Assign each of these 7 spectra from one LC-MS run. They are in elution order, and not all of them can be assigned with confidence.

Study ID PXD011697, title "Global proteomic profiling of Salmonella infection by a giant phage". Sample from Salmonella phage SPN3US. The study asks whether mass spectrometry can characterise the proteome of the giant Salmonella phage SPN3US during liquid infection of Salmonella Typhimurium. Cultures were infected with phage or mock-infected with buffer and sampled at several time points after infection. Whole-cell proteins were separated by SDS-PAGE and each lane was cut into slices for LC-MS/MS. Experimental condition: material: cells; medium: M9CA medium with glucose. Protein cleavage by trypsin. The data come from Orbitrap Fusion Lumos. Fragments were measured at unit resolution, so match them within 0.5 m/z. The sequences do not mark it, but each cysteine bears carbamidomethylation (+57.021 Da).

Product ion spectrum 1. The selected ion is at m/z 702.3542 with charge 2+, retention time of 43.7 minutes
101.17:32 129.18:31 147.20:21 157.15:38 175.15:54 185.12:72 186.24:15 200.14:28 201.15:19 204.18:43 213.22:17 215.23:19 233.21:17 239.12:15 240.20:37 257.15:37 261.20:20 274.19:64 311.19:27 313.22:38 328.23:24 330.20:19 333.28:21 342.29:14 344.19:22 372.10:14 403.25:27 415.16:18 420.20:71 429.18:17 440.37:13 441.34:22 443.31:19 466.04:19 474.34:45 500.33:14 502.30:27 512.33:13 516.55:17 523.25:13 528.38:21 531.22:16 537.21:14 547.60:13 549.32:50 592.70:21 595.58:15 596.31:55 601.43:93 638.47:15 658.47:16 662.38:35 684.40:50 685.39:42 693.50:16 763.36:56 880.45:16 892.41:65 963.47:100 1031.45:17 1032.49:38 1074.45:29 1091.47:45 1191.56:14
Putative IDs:
1) LAQQAETLESEGK (99%)
Modified residues: none
Cleavages seen: 11 of 12
Labelled peaks:
  129.18 y1-H2O
  147.20 y1
  157.15 a2
  185.12 b2
  204.18 y2
  313.22 b3
  333.28 y3
  403.25 y4-NH3
  420.20 y4
  441.34 b4
  512.33 b5
  531.22 y5-H2O
  549.32 y5
  662.38 y6
  693.50 p-H2O(2+)
  763.36 y7
  892.41 y8
  963.47 y9
  1074.45 y10-NH3
  1091.47 y10

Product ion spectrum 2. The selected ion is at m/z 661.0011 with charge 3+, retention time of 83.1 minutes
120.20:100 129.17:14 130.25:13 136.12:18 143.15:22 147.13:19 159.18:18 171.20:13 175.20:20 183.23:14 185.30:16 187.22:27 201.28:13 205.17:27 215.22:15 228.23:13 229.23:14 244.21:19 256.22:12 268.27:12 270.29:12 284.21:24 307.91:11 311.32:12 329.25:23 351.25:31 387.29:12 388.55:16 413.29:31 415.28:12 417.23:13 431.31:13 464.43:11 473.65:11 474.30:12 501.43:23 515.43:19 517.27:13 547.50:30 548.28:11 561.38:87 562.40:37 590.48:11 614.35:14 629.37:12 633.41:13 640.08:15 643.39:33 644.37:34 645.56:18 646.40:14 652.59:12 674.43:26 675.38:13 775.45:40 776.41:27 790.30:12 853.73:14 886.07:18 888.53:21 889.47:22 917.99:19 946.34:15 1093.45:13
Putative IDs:
1) FGAM(ox)THDLGM(ox)LTLPIGFK (99%)
Modified residues: oxidation on M4 and oxidation on M10
Cleavages seen: 11 of 17
Labelled peaks:
  120.20 immonium F
  129.17 y1-H2O
  147.13 y1
  205.17 b2
  351.25 y3
  464.43 y4
  473.65 b9(2+)
  547.50 b10(2+)
  561.38 y5
  562.40 y5 13C
  643.39 b6-H2O
  674.43 y6
  675.38 y6 13C
  775.45 y7
  853.73 y15(2+)
  888.53 y8
  889.47 b8
  1093.45 b10

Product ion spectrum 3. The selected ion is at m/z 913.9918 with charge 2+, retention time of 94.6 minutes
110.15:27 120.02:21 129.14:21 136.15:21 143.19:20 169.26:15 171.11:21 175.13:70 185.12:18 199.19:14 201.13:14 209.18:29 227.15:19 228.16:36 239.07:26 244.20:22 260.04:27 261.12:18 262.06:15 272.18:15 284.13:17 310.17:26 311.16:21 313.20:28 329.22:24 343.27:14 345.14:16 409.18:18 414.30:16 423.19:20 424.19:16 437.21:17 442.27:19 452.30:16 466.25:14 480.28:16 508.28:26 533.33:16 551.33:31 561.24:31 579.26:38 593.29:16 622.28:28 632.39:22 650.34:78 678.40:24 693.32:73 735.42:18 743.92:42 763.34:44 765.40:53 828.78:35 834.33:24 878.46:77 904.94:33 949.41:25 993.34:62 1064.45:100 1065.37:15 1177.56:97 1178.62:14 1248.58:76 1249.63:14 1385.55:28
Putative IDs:
1) GIGLTHALADISGLAFDR (99%)
Modified residues: none
Cleavages seen: 14 of 17
Labelled peaks:
  110.15 immonium H
  120.02 immonium F
  143.19 a2
  171.11 b2
  175.13 y1
  228.16 b3
  313.20 a4
  414.30 a5
  437.21 y3
  442.27 b5
  508.28 y4
  561.24 b6-H2O
  579.26 b6
  622.28 a7
  632.39 b7-H2O
  650.34 b7
  678.40 y6
  693.32 y13(2+)
  735.42 a8
  743.92 y14(2+)
  763.34 b8
  765.40 y7
  828.78 y16(2+)
  834.33 b9
  878.46 y8
  904.94 p-H2O(2+)
  949.41 b10
  993.34 y9
  1064.45 y10
  1065.37 y10 13C
  1177.56 y11
  1178.62 y11 13C
  1248.58 y12
  1249.63 y12 13C
  1385.55 y13

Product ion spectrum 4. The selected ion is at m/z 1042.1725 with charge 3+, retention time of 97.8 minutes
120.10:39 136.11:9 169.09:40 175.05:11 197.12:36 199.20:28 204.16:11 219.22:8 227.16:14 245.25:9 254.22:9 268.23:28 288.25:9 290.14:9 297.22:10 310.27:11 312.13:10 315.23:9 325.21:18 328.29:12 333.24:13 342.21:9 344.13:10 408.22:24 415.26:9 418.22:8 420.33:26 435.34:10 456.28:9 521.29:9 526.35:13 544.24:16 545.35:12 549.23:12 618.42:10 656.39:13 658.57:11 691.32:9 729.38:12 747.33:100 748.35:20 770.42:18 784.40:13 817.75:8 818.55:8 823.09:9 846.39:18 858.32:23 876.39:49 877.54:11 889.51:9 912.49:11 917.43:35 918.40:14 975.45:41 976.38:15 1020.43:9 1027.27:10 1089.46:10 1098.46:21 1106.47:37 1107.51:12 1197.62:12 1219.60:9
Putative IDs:
1) LIDYGFHAPTMSFPVAGTLMVEPTESEGK (99%)
Modified residues: none
Cleavages seen: 14 of 28
Labelled peaks:
  120.10 immonium F
  136.11 immonium Y
  199.20 a2
  204.16 y2
  227.16 b2
  333.24 y3
  342.21 b3
  420.33 y4
  544.24 b5-H2O
  549.23 y5
  691.32 b6-H2O
  747.33 y7
  748.35 y7 13C
  823.09 y16(2+)
  846.39 b7
  858.32 y8-H2O
  876.39 y8
  877.54 y8 13C
  917.43 b8
  918.40 b8 13C
  975.45 y9
  976.38 y9 13C
  1089.46 y10-NH3
  1106.47 y10
  1107.51 y10 13C
  1219.60 y11

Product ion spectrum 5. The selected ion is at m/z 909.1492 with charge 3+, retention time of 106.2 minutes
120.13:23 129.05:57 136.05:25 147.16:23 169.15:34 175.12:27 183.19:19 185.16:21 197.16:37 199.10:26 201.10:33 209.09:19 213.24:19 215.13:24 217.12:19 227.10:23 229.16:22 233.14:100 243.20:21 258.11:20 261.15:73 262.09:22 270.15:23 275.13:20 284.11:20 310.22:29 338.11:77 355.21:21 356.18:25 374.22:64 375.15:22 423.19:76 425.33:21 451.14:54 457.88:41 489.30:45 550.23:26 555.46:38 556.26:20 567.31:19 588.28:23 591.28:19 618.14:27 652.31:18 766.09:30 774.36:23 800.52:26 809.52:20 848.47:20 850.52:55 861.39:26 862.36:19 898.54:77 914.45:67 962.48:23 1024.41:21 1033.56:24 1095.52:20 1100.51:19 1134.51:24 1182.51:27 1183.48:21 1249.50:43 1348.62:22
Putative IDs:
1) DLKPVVEMGPDALIMSDPGLIM(ox)LVR (40%)
2) DLKPVVEMGPDALIM(ox)SDPGLIMLVR (40%)
3) DLKPVVEM(ox)GPDALIMSDPGLIMLVR (10%)
The fragments leave the site open.
Labelled peaks (top candidate):
  175.12 y1
  201.10 a2
  229.16 b2
  457.88 y8(2+)
  591.28 b11(2+)
  652.31 b6
  800.52 y7-NH3
  914.45 y8
  1249.50 y23(2+)

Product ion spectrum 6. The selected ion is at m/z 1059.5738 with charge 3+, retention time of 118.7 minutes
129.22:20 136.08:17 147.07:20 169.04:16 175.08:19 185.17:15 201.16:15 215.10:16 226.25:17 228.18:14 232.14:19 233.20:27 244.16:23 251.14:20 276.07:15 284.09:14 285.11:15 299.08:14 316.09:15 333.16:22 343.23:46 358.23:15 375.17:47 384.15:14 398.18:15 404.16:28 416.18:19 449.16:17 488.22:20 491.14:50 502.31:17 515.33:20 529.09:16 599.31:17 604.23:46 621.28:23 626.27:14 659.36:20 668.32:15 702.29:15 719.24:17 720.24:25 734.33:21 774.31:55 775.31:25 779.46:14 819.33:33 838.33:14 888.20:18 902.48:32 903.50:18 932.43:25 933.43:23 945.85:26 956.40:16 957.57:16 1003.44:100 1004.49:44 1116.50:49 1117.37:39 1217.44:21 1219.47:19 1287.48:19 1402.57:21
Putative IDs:
1) TPHIGDVVLAIGNPYNLGQTITQGIISATGR (99%)
Modified residues: none
Cleavages seen: 16 of 30
Labelled peaks:
  136.08 immonium Y
  175.08 y1
  232.14 y2
  316.09 y3-NH3
  333.16 y3
  404.16 y4
  449.16 b4
  488.22 b5-H2O
  491.14 y5
  502.31 b10(2+) or y10(2+)
  604.23 y6
  621.28 b6
  702.29 b7-H2O
  720.24 b7
  774.31 y8
  775.31 y8 13C
  819.33 b8
  902.48 y9
  903.50 y9 13C
  932.43 b9
  945.85 y18(2+)
  1003.44 y10 or b10
  1116.50 y11 or b11
  1217.44 y12
  1287.48 b13 or b25(2+)
  1402.57 y14

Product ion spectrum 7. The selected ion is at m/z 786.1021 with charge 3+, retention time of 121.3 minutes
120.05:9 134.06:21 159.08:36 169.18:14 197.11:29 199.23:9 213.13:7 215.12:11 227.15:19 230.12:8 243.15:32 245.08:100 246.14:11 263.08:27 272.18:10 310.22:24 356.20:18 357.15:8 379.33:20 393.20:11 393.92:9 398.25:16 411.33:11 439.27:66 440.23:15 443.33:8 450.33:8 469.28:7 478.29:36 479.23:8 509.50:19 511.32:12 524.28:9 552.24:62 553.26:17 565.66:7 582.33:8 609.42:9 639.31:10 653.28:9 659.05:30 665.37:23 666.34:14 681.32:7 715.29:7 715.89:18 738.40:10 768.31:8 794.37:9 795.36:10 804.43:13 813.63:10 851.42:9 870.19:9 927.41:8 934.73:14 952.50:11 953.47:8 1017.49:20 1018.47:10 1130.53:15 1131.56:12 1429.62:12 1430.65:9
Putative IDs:
1) IQHVPGATVGGIWIPVIELIED (99%)
Modified residues: none
Cleavages seen: 12 of 21
Labelled peaks:
  134.06 y1
  159.08 immonium W
  245.08 y2-H2O
  263.08 y2
  379.33 b3
  450.33 a4
  478.29 b4
  479.23 b4 13C
  509.50 b11(2+)
  565.66 b12(2+)
  659.05 b13(2+)
  715.89 b14(2+)
  804.43 b8
  813.63 b16(2+)
  870.19 b17(2+)
  927.41 y8
  934.73 b18(2+)
  1017.49 b11
  1018.47 b11 13C
  1130.53 b12
  1131.56 b12 13C